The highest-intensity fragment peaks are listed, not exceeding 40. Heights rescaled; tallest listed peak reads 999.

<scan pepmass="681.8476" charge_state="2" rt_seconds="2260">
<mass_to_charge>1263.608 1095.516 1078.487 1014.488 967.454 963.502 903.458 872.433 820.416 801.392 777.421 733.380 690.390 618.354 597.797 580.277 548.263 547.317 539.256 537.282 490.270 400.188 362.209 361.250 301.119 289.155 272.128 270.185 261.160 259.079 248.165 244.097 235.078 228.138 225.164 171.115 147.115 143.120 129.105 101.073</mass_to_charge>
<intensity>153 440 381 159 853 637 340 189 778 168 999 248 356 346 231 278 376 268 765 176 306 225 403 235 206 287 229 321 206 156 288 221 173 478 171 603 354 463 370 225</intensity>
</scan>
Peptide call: VGDQWSSIQTNK - 0.99
Modifications: none
Formula: C58H91N17O21
Theoretical neutral mass: 1361.6575 Da
Precursor error: +16.9 ppm
Intensity explained: 34%
Bonds covered: 9 of 11
Protein: YlqD protein (ylqD, A0A1D2KR86)
Residues: 104-115
Protein's organism: Brochothrix thermosphacta
Order not shown by the fragments: G2-D3, S7-I8
Marked peaks:
y7 777.421
y8 963.502
y3 362.209
a2 129.105
y6 690.390
y1 147.115
y4 490.270
b3 272.128
imm. Q 101.073
b4 400.188
internal-GDQ 301.119
y2 261.160
y9-H2O++ 537.282
y11 1263.608

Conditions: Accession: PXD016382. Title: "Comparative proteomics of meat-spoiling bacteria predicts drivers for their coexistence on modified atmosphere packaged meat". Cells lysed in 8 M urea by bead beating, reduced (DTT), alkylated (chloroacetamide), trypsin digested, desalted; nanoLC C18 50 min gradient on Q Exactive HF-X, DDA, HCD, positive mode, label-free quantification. Protein digestion was performed with trypsin. Instrument used: Q Exactive HF-X. Fragmentation used: HCD.